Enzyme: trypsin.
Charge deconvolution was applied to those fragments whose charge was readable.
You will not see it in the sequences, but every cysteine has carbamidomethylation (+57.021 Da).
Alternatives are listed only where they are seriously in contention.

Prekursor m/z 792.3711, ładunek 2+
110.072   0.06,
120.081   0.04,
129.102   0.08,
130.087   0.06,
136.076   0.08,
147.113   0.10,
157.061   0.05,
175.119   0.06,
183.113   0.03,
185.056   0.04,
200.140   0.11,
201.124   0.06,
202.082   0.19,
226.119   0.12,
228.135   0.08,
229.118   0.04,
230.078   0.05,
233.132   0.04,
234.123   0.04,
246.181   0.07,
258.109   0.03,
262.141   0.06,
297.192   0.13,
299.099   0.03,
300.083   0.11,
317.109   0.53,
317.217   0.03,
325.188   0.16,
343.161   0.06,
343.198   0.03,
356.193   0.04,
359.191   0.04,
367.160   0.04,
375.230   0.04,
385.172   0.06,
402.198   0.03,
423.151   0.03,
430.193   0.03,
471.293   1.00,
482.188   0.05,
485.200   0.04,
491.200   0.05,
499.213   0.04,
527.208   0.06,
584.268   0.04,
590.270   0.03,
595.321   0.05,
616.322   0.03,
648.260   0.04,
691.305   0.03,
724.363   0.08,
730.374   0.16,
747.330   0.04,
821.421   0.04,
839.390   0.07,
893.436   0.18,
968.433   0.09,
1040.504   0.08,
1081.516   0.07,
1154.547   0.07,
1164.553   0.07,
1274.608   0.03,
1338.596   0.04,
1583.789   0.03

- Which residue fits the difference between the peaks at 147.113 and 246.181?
  A residue mass of 99.068, that of valine (V), matches the observed gap of 99.068.

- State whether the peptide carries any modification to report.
  No, none.

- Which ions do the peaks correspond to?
  471.293 (y_5); 317.109 (b_3); 202.082 (b_2); 893.436 (y_9); 325.188 (int PGAV); 730.374 (y_8); 226.119 (int PGA); 300.083 (b_3-NH3); 200.140 (int LN-CO); 147.113 (y_1); 136.076 (immonium Y); 1040.504 (y_10); 129.102 (y_1-H2O); 228.135 (int LN); 1154.547 (y_11); 246.181 (y_2); 201.124 (int DL-CO); 343.161 (int NDL); 527.208 (b_5-NH3); 130.087 (y_1-NH3); 230.078 (int ND); 120.081 (immonium F); 229.118 (int DL); 185.056 (b_2-NH3); 430.193 (b_4); 299.099 (b_3-H2O); 423.151 (int YGSD); 402.198 (a_4); 691.305 (b_6); 317.217 (y_3)

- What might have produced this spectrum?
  {"SNDLNFYGSDPGAVK": "99%"}

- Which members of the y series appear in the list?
  y1, y2, y3, y5, y8, y9, y10 and y11.

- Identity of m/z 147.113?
  That peak, m/z 147.113, is y_1: the last residue (K), charge 1+.

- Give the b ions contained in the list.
  b2, b3, b4 and b6.

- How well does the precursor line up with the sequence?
  Taking 792.3705 as the calculated m/z, the error equals +0.8 ppm.